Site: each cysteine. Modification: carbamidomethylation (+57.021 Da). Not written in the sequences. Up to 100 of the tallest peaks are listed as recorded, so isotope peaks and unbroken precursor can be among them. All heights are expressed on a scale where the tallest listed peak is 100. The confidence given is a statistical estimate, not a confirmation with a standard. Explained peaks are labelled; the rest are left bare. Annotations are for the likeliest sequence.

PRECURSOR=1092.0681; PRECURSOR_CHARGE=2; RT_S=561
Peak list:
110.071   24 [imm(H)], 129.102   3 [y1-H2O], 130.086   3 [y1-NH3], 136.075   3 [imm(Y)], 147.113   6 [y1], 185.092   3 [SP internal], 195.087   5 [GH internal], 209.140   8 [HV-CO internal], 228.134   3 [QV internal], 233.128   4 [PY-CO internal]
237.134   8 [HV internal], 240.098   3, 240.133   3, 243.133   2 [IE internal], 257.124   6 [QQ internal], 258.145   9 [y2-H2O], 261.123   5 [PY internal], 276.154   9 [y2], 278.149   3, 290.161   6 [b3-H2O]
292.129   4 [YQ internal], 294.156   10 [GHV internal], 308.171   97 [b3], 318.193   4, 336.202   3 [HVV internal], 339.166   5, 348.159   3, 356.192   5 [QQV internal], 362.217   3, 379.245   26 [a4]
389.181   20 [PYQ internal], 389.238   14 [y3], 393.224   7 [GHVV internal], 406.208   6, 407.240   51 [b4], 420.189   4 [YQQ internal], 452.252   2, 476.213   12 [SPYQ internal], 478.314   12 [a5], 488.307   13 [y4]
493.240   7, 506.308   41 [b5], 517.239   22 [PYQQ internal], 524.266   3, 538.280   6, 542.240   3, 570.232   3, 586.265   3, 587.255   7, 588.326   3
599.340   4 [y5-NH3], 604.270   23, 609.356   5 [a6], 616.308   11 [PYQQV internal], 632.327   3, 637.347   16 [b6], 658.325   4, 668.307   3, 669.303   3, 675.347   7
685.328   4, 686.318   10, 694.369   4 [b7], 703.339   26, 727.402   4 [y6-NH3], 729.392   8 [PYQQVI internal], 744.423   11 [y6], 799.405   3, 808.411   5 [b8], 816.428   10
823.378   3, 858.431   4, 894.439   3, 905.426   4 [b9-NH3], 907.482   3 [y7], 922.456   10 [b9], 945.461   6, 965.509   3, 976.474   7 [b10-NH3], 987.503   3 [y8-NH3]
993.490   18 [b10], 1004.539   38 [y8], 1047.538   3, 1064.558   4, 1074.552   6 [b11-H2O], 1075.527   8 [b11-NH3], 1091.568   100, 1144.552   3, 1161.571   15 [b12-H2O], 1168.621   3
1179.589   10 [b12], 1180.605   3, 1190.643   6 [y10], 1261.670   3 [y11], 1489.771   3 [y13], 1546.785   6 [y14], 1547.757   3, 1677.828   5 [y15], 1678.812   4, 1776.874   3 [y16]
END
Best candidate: LGHVVMGNNAVSPYQQVIEK
P(correct): 0.99
Mods: none
Precursor error: +0.5 ppm
Backbone bonds with an ion: 15 of 19
Observed mass: 2182.122 Da

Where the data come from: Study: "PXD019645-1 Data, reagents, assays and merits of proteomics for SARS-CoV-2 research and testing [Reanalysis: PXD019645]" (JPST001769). Digestion: trypsin. The instrument in this experiment was Orbitrap Fusion Lumos.